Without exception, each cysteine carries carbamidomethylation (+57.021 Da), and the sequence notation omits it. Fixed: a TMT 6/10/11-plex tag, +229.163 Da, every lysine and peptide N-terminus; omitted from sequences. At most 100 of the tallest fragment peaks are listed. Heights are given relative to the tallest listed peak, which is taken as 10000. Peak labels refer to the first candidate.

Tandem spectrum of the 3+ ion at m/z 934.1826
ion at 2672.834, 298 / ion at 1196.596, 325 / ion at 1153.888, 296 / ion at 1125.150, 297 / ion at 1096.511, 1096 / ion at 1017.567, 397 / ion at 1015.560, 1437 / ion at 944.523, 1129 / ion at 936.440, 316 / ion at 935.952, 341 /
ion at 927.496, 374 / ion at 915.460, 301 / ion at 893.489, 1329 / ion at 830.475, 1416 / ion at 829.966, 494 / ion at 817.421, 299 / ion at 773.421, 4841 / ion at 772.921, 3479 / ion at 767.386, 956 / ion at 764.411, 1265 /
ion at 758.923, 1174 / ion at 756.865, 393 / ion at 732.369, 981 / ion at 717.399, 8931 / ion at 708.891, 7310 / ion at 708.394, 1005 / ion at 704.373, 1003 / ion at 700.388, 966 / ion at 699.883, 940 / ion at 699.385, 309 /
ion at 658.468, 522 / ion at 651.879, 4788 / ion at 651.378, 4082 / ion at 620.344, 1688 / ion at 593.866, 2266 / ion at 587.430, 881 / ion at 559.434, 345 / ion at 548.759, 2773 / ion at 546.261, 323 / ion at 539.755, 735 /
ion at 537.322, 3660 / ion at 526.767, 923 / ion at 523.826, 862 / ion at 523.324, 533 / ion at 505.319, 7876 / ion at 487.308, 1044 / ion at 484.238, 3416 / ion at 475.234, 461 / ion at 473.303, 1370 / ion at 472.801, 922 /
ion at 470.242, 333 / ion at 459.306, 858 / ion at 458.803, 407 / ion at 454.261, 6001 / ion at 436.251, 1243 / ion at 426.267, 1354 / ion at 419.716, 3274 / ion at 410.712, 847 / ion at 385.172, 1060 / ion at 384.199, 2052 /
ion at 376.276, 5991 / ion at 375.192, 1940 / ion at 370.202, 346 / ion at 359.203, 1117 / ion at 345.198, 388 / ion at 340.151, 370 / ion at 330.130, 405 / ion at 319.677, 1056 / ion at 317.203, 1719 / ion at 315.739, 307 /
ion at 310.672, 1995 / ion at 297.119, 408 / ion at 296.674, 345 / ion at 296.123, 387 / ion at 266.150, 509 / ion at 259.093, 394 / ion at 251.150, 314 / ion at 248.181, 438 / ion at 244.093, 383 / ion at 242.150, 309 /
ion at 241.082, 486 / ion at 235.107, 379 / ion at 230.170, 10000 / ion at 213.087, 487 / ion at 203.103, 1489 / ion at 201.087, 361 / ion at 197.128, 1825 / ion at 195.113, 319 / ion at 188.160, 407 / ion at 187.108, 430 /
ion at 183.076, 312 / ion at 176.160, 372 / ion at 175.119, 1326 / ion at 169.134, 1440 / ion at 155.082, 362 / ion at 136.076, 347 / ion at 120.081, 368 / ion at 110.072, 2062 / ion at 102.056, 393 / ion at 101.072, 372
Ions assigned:
y1 +K 376.276
y2 +E 505.319
y3 +D 620.344
y3++ 310.672
y4 +P 717.399
y4++ 359.203
y5 +L 830.475
y6 +N 944.523
y7 +A 1015.560
b1 +K 587.430
b2 +A 658.468
b5++ +GTQ 472.801
b6++ +E 537.322
b7++ +L 593.866
b8++ +D 651.378
b9++ +D 708.891
b10++ +Q 772.921
b12++ +IQ 893.489
y2-H2O 487.308
y4-H2O 699.385
y6-NH3 927.496
b9-H2O++ 699.883
b9-NH3++ 700.388
b10-NH3++ 764.411
a1 559.434
int. PD 213.087
int. QI 242.150
int. DQ 244.093
Q immonium 101.072
E immonium 102.056
cleaved tag 230.170
b8++ M+1 651.879
b10++ M+1 773.421
What it could be:
1. KAGTQELDDQIQANLPDEK | 99%
Modified residues: only the fixed ones; Theoretical neutral mass: 2799.5223 Da; Mass error: +1.3 ppm; Share of listed intensity explained: 58%; Backbone bonds with an ion: 15 of 18; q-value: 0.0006; Order taken from the database: G3-Q5, I11-Q12

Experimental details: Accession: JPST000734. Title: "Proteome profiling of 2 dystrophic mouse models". Sample from Mus musculus. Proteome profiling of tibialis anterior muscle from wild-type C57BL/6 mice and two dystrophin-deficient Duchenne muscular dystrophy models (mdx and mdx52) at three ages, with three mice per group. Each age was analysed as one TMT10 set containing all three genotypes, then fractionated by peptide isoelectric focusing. Sample conditions: strain: C57BL/6 background; material: tibialis anterior muscle; health: mixed: healthy and Duchenne muscular dystrophy models; time: 16 weeks of age; multiplexed genotypes: wild type, mdx, mdx52 (3 mice each); fraction: IEF fraction 31. The proteins had been digested by trypsin. Acquisition: HCD on Q Exactive.